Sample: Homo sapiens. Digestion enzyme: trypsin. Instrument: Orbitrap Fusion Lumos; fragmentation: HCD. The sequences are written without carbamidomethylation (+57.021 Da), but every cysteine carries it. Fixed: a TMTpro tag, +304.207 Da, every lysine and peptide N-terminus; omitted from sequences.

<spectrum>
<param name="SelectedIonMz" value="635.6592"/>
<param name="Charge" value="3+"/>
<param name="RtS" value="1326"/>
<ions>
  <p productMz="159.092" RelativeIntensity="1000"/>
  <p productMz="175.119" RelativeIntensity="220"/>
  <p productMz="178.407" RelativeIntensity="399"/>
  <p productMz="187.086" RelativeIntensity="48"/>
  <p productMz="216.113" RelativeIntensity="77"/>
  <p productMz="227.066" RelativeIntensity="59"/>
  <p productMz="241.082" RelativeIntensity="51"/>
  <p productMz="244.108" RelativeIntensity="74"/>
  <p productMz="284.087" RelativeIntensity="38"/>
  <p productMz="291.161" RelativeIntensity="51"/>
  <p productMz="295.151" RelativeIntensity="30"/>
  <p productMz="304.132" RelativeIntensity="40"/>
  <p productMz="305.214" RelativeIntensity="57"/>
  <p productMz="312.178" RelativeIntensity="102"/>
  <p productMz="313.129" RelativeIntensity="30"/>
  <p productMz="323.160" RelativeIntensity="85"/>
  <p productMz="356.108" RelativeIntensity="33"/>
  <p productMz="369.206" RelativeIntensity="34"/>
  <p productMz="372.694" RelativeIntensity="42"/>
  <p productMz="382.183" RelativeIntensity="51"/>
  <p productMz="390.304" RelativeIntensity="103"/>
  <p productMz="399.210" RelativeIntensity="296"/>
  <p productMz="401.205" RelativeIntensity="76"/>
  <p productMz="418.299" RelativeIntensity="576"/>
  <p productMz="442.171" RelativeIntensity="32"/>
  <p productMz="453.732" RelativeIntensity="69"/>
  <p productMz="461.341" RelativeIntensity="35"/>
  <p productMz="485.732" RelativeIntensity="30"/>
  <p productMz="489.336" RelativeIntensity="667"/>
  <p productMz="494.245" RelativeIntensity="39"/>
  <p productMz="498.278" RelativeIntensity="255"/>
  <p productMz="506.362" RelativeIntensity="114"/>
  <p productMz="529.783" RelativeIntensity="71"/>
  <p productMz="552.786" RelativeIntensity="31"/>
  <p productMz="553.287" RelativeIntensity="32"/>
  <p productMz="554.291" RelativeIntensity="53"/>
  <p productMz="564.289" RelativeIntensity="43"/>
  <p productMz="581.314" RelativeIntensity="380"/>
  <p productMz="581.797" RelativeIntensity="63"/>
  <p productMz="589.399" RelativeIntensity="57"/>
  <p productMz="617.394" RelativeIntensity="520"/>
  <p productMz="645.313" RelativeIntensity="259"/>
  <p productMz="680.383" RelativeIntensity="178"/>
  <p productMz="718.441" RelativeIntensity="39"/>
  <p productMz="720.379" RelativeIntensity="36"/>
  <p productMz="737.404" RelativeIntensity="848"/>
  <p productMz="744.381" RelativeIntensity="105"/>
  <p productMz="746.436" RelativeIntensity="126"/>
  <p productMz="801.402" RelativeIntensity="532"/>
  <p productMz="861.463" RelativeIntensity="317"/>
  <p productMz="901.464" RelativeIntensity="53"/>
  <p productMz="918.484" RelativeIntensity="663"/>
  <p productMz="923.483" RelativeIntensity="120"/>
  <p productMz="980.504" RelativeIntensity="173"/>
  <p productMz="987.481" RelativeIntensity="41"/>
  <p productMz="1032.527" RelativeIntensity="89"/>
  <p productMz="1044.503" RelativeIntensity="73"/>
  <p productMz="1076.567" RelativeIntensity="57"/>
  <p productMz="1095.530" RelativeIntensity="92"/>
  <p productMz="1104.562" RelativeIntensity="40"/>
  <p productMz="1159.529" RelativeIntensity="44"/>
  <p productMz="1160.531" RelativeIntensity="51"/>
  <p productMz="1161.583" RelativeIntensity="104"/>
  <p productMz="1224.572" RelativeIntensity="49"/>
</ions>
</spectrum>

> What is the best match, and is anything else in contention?
LAQEN(deam)GWGVM(ox)VSHR
Match confidence: 99%

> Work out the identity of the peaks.
  159.092 immonium W
  175.119 y1
  216.113 internal GW-CO
  244.108 internal GW
  291.161 y5-CH4SO^2
  295.151 y2-NH3
  304.132 internal GVM(ox)
  305.214 intact tag
  312.178 y2
  323.160 y5^2
  369.206 y7-CH4SO^2
  372.694 y6^2
  382.183 y3-NH3
  390.304 a1
  399.210 y3
  401.205 y7^2
  418.299 b1
  461.341 a2
  485.732 y8-NH3^2
  489.336 b2
  494.245 y8^2
  498.278 y4
  581.314 y5-CH4SO
  589.399 a3
  617.394 b3
  645.313 y5
  680.383 y6-CH4SO
  718.441 a4
  737.404 y7-CH4SO
  744.381 y6
  746.436 b4
  801.402 y7
  861.463 b5
  901.464 b6-NH3
  918.484 b6
  923.483 y8-CH4SO
  980.504 y9-CH4SO
  987.481 y8
  1044.503 y9
  1076.567 a7
  1095.530 y10-CH4SO
  1104.562 b7
  1159.529 y10
  1160.531 y10+i
  1161.583 b8
  1224.572 y11-CH4SO

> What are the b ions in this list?
b1, b2, b3, b4, b5, b6, b7 and b8.